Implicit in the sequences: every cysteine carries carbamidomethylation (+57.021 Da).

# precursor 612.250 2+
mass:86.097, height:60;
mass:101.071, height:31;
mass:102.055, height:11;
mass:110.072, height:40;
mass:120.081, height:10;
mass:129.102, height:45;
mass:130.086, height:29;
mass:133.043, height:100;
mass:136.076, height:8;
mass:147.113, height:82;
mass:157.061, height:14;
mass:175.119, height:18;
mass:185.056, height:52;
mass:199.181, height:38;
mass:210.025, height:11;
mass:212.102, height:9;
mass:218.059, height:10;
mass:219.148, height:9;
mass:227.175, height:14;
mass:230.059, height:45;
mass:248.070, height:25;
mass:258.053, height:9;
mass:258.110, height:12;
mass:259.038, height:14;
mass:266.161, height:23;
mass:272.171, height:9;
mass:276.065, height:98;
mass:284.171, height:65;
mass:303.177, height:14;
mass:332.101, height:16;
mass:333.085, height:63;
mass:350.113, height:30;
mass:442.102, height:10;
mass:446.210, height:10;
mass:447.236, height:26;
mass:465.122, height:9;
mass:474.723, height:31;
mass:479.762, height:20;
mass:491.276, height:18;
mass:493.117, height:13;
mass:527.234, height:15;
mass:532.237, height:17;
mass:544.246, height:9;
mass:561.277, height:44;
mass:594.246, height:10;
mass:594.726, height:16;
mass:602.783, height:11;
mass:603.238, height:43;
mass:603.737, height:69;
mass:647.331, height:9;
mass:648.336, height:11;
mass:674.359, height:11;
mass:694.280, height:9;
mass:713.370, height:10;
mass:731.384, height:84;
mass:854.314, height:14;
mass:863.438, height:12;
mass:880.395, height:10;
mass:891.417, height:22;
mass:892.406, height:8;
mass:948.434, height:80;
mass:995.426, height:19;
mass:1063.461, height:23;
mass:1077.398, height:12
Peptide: CDGCGLNYHK, near certain, 99%
Mods: only the fixed ones
Molecular formula: C49H74N16O17S2
Monoisotopic mass: 1222.4859 Da
Intensity explained: 67%
Backbone bonds with an ion: 9 of 9
From protein: Serine/threonine-protein kinase D2 (PRKD2, Q9BZL6)
Location: 169-178
Species: Homo sapiens
Precursor neutral mass: 1222.485 Da
Ions assigned:
86.097: imm L/I
110.072: imm H
129.102: y_1-H2O
130.086: y_1-NH3
133.043: a_1
136.076: imm Y
147.113: y_1
218.059: internal GC
248.070: a_2
258.053: b_2-H2O
266.161: y_2-H2O
276.065: b_2
284.171: y_2
333.085: b_3
446.210: y_7++
447.236: y_3
465.122: a_4
474.723: y_8++
493.117: b_4
532.237: y_9++
544.246: y_4-NH3
561.277: y_4
603.238: precursor-H2O++
603.737: precursor-NH3++
674.359: y_5
731.384: y_6
891.417: y_7
948.434: y_8
1063.461: y_9

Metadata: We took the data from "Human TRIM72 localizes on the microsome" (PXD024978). Sample from Homo sapiens. Protease used: trypsin. MS instrument: Q Exactive | fragmentation: HCD.